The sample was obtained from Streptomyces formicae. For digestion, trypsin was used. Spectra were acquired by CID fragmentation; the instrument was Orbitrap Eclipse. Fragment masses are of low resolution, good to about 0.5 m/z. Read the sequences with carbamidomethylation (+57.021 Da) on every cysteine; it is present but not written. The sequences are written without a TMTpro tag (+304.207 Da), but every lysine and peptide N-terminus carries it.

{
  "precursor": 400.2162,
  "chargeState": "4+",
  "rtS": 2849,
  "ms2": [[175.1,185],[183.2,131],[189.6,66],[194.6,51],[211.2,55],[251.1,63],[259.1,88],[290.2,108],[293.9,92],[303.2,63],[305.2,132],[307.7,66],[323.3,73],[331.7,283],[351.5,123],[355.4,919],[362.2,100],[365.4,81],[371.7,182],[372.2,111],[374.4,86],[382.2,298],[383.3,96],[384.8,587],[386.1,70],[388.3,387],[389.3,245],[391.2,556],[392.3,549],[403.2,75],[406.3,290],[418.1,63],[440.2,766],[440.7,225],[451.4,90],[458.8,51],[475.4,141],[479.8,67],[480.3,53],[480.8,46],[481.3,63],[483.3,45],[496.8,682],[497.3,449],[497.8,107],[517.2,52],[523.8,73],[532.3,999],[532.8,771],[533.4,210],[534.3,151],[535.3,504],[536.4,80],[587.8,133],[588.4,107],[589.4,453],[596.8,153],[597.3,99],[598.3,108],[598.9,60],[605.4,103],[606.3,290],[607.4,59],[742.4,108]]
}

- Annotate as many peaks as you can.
  175.1 -> y(1) | 290.2 -> y(2) | 403.2 -> y(3) | 534.3 -> y(4) | 605.4 -> y(5) | 303.2 -> y(5)++ | 742.4 -> y(6) | 371.7 -> y(6)++ | 440.2 -> y(7)++ | 496.8 -> y(8)++ | 532.3 -> y(9)++ | 355.4 -> y(9)+++ | 596.8 -> y(10)++ | 406.3 -> b(1) | 535.3 -> b(2) | 606.3 -> b(3) | 598.3 -> b(8)++ | 536.4 -> b(2) 13C | 607.4 -> b(3) 13C

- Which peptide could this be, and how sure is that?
  TEALHHAMIDR 0.99

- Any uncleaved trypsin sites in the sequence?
  No missed cleavages.